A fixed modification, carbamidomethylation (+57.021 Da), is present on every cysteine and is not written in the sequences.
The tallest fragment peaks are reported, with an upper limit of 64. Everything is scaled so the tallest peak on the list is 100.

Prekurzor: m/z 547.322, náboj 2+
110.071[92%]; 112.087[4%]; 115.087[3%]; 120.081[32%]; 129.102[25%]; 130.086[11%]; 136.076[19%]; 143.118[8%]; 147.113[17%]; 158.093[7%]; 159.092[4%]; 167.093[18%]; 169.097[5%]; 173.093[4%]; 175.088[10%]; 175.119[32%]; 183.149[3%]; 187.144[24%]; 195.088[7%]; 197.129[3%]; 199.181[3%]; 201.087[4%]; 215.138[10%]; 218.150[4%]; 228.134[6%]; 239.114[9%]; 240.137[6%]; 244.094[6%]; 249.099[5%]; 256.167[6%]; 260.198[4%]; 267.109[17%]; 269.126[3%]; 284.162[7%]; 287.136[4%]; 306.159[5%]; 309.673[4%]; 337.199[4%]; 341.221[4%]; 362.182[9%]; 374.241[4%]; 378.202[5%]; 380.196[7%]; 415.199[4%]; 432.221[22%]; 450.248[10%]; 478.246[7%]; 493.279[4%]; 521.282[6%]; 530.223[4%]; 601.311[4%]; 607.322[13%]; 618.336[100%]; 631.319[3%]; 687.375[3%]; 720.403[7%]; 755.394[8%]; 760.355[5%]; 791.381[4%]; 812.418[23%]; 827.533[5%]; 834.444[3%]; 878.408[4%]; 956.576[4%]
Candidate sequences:
  HEIININLK (almost certain, 99%)
Mods: none
Calculated mass: 1092.6291 Da
Explained intensity: 34%
Backbone bonds with an ion: 8 of 8
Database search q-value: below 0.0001
Protein's organism: Oryctolagus cuniculus
Precursor neutral mass: 1092.629 Da
Residues whose order the peaks leave open: none
Ion assignments:
110.071[92%] (immonium H); 112.087[4%] (?); 115.087[3%] (?); 120.081[32%] (?); 129.102[25%] (y1-H2O); 130.086[11%] (y1-NH3); 136.076[19%] (?); 143.118[8%] (?); 147.113[17%] (y1); 158.093[7%] (?); 159.092[4%] (?); 167.093[18%] (?); 169.097[5%] (?); 173.093[4%] (?); 175.088[10%] (?); 175.119[32%] (?); 183.149[3%] (?); 187.144[24%] (?); 195.088[7%] (?); 197.129[3%] (?); 199.181[3%] (?); 201.087[4%] (?); 215.138[10%] (?); 218.150[4%] (?); 228.134[6%] (?); 239.114[9%] (a2); 240.137[6%] (?); 244.094[6%] (?); 249.099[5%] (b2-H2O); 256.167[6%] (?); 260.198[4%] (y2); 267.109[17%] (b2); 269.126[3%] (?); 284.162[7%] (?); 287.136[4%] (?); 306.159[5%] (?); 309.673[4%] (?); 337.199[4%] (?); 341.221[4%] (int. IIN); 362.182[9%] (b3-H2O); 374.241[4%] (y3); 378.202[5%] (?); 380.196[7%] (b3); 415.199[4%] (?); 432.221[22%] (?); 450.248[10%] (?); 478.246[7%] (?); 493.279[4%] (b4); 521.282[6%] (?); 530.223[4%] (?); 601.311[4%] (?); 607.322[13%] (b5); 618.336[100%] (?); 631.319[3%] (?); 687.375[3%] (?); 720.403[7%] (b6); 755.394[8%] (?); 760.355[5%] (?); 791.381[4%] (?); 812.418[23%] (?); 827.533[5%] (y7); 834.444[3%] (b7); 878.408[4%] (?); 956.576[4%] (y8)

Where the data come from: The biological source of the sample is Oryctolagus cuniculus. The sample: material: brain-derived extracellular vesicles. For digestion, trypsin was used. Mass spectrometer: Orbitrap Exploris 240.